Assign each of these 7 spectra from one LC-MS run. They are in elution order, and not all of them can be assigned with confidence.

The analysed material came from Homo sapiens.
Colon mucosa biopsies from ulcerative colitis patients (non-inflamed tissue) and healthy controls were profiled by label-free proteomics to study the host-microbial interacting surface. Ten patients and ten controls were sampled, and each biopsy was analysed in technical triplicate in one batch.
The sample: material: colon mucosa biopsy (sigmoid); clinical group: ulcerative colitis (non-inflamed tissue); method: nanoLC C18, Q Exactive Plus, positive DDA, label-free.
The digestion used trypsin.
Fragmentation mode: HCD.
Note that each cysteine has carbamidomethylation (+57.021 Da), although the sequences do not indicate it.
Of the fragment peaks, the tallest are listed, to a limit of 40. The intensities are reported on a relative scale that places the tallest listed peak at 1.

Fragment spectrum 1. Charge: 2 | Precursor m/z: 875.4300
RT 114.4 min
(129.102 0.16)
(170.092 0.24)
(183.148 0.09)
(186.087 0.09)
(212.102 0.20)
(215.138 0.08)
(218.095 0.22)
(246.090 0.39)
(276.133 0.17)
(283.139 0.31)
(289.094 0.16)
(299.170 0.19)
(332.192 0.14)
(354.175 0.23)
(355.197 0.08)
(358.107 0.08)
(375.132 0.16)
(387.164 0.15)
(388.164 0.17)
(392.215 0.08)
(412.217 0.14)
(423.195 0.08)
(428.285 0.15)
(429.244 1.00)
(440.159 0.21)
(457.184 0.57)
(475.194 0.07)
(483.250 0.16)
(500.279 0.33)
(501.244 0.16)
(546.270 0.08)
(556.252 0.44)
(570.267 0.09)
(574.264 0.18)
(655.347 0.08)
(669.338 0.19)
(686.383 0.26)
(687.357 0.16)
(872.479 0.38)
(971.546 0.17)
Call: NMEQFQVSVSVAPNAK selected as M+1
Match probability: 65%
Runners-up: NMEQ[Deamidated]FQVSVSVAPNAK [15%]; NMEQFQ[Deamidated]VSVSVAPNAK [10%]
Peak annotations (first sequence):
332.192	y3 +NAK
429.244	y4 +P
500.279	y5 +A
686.383	y7 +SV
872.479	y9 +SV
971.546	y10 +V
246.090	b2 +NM
375.132	b3 +E
129.102	y1-H2O
412.217	y4-NH3
483.250	y5-NH3
358.107	b3-NH3
218.095	a2
186.087	NA internal
212.102	PN internal
276.133	QF internal
283.139	APN internal
354.175	APNA internal
355.197	SVAP internal

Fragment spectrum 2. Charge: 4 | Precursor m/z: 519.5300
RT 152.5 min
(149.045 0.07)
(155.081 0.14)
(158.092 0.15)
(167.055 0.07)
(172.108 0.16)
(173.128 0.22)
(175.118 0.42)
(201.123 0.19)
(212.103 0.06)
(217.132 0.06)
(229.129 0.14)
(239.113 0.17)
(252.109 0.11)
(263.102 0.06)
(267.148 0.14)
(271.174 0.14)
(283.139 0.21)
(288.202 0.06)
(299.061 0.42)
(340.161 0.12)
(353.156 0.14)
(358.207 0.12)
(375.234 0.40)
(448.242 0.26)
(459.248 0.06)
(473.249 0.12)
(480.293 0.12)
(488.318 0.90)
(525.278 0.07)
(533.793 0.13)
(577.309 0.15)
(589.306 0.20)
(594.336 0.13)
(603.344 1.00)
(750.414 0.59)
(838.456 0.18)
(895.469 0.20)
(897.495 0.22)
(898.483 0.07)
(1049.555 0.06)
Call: KITHNPFGPGQFFDLSIR selected as M+1
Match probability: 90%
Peak annotations:
175.118	y1 +R
288.202	y2 +I
375.234	y3 +S
488.318	y4 +L
603.344	y5 +D
750.414	y6 +F
480.293	b4
594.336	b5 +N
838.456	b7 +PF
895.469	b8 +G
448.242	b8++
1049.555	b10 +PG
525.278	b10++
589.306	b11++ +Q
158.092	y1-NH3
271.174	y2-NH3
358.207	y3-NH3
577.309	b5-NH3
155.081	GP internal
173.128	LS-CO internal
201.123	LS internal
212.103	NP internal
239.113	TH internal
252.109	HN internal
263.102	FD internal
283.139	PGQ internal
340.161	GPGQ internal
353.156	THN internal

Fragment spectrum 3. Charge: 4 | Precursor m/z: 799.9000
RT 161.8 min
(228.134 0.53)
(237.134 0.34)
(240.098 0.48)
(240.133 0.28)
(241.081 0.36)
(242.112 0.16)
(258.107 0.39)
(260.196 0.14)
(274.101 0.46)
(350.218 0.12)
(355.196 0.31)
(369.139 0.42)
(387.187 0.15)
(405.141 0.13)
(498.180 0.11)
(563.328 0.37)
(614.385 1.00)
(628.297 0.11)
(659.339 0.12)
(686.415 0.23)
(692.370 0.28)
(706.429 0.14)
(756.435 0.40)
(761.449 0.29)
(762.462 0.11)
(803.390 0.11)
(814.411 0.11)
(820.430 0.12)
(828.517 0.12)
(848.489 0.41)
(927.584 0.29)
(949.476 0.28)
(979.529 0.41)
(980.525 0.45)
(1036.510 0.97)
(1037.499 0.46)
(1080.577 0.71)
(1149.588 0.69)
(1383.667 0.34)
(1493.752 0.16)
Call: VQEQELKSEFEQNLSEKLSEQELQFR selected as M+1
Match probability: 90%
Peak annotations:
563.328	y4
692.370	y5 +E
820.430	y6 +Q
949.476	y7 +E
1036.510	y8 +S
1149.588	y9 +L
1493.752	y12 +SEK
228.134	b2 +VQ

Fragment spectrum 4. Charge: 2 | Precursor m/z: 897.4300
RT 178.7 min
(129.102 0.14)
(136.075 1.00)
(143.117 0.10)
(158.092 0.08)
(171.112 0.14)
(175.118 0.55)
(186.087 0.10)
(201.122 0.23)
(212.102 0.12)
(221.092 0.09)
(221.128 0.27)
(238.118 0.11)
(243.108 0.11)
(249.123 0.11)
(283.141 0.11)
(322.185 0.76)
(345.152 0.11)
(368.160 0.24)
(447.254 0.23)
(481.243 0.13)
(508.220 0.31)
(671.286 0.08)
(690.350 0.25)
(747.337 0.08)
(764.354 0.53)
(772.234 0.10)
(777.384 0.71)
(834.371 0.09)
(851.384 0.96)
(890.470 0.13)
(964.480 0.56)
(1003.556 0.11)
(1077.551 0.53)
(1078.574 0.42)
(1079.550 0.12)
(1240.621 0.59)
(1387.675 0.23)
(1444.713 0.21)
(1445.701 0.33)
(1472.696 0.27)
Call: YGQGFYLISPSEFER selected as M+1
Match probability: 90%
Peak annotations:
175.118	y1 +R
764.354	y6
851.384	y7 +S
964.480	y8 +I
1077.551	y9 +L
1240.621	y10 +Y
1387.675	y11 +F
1444.713	y12 +G
221.092	b2 +YG
158.092	y1-NH3
747.337	y6-NH3
834.371	y7-NH3
1472.696	b13-NH3
186.087	GQ internal
201.122	IS internal
243.108	GQG internal
368.160	GFY internal
481.243	GFYL internal
136.075	Imm-Y

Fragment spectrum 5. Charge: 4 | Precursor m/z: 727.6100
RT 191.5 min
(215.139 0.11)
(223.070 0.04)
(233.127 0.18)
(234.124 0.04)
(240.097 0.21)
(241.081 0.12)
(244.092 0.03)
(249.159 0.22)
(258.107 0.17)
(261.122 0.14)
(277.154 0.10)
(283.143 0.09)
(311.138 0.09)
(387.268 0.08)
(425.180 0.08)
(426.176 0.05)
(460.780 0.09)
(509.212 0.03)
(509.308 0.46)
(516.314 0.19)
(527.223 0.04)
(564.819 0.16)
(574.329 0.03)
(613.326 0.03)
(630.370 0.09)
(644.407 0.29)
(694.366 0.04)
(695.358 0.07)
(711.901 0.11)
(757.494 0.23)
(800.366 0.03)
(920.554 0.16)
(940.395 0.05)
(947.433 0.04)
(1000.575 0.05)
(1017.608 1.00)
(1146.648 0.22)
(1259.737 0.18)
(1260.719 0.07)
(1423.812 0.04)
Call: EQWTKYEEENFYLEPYLKEVIR selected as M+1
Match probability: 85%
Runners-up: something unlisted [15%]
Peak annotations:
387.268	y3 +VIR
516.314	y4 +E
644.407	y5 +K
757.494	y6 +L
920.554	y7 +Y
460.780	y7++
1017.608	y8 +P
509.308	y8++
1146.648	y9 +E
1259.737	y10 +L
630.370	y10++
711.901	y11++ +Y
258.107	b2 +EQ
1000.575	y8-NH3
564.819	y9-H2O++
240.097	b2-H2O
241.081	b2-NH3
426.176	b3-H2O
527.223	b4-H2O
947.433	b7-H2O
233.127	PY-CO internal
244.092	EN internal
249.159	YL-CO internal
261.122	PY internal
277.154	YL internal
283.143	FY-CO internal
311.138	FY internal
425.180	NFY internal

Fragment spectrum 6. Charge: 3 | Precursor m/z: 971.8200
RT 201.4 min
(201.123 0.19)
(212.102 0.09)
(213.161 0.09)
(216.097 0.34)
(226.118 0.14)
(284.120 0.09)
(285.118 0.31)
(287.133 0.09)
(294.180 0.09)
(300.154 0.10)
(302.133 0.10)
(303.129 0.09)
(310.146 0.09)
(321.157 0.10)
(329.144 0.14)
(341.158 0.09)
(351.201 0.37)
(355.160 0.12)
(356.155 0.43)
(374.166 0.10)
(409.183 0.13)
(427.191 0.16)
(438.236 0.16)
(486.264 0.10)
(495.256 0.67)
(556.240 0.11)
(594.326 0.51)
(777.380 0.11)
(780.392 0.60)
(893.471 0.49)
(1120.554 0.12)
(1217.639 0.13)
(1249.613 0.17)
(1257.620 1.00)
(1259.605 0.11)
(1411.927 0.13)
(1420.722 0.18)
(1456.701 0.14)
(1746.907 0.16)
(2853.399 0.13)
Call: ASNTAEVFFDGVRVPSENVLGEVGSGFK selected as M+1
Match probability: 90%
Peak annotations:
294.180	y2 +FK
351.201	y3 +G
438.236	y4 +S
495.256	y5 +G
594.326	y6 +V
780.392	y8 +GE
893.471	y9 +L
1120.554	y21++
374.166	b4
1217.639	y12-H2O
356.155	b4-H2O
427.191	b5-H2O
556.240	b6-H2O
213.161	VL internal
216.097	NT internal
285.118	SNT-H2O internal
287.133	NTA internal
300.154	AEV internal
302.133	TAE internal
303.129	SNT internal

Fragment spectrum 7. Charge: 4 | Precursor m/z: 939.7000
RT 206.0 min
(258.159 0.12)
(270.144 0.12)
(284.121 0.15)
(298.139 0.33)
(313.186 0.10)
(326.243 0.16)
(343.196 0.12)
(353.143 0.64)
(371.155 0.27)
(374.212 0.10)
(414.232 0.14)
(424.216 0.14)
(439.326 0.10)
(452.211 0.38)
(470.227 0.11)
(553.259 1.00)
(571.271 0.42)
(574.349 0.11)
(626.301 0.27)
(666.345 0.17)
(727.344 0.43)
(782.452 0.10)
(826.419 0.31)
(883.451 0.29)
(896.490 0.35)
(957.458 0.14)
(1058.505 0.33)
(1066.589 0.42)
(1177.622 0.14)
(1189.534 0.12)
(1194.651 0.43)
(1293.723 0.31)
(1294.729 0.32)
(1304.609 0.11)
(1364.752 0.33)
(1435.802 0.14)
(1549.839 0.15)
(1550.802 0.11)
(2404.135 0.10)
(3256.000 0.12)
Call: VSEGGPAEIAGLQIGDKIMQVN[Deamidated]GWDMTMVTHDQAR
Match probability: 35%
Runners-up: VSEGGPAEIAGLQIGDKIMQVNGWDMTMVTHDQAR selected as M+1 [10%]; VSEGGPAEIAGLQ[Deamidated]IGDKIMQVNGWDMTMVTHDQAR [5%]; VSEGGPAEIAGLQIGDKIMQ[Deamidated]VNGWDMTMVTHDQAR [5%]; something unlisted [45%]
Peak annotations (first sequence):
374.212	y3 +QAR
626.301	y5 +HD
727.344	y6 +T
826.419	y7 +V
957.458	y8 +M
1058.505	y9 +T
1189.534	y10 +M
470.227	y8-H2O++
298.139	b3-H2O
414.232	IGDK internal